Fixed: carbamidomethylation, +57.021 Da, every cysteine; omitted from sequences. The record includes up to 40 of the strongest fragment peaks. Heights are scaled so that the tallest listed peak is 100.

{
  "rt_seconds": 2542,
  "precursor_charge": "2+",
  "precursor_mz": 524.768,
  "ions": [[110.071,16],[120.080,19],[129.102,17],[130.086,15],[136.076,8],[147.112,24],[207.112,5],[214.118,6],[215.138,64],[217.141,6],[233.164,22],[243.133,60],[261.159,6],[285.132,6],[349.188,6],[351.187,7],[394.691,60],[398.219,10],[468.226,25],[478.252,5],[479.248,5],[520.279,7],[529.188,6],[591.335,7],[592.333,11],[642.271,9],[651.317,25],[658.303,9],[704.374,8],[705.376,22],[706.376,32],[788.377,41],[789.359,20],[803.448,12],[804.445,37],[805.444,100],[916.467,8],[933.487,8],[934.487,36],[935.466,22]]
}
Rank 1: IFHMEMLK (99%)
Mods: none
Elemental formula: C48H77N11O11S2
Theoretical neutral mass: 1047.5245 Da
Backbone bonds with an ion: 6 of 7
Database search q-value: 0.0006
Protein match: AH receptor-interacting protein (AIP, O00170)
Protein positions: 149-156
Order taken from the database: M6-L7
Fragment ions: 110.071 is immonium H | 120.080 is immonium F | 129.102 is y1-H2O | 130.086 is y1-NH3 | 147.112 is y1 | 233.164 is a2 | 261.159 is b2 | 394.691 is y6(2+) | 398.219 is b3 | 468.226 is y7(2+) | 520.279 is y4 | 529.188 is internal HMEM | 651.317 is y5 | 658.303 is b5 | 788.377 is y6

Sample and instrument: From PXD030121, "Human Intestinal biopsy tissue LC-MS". Material from Homo sapiens was analysed. The sample: material: colon biopsy tissue; clinical group: severe ulcerative colitis; treatment: none (no infliximab history). The protease here was trypsin. Spectra were acquired by HCD fragmentation; the instrument was Orbitrap Exploris 480.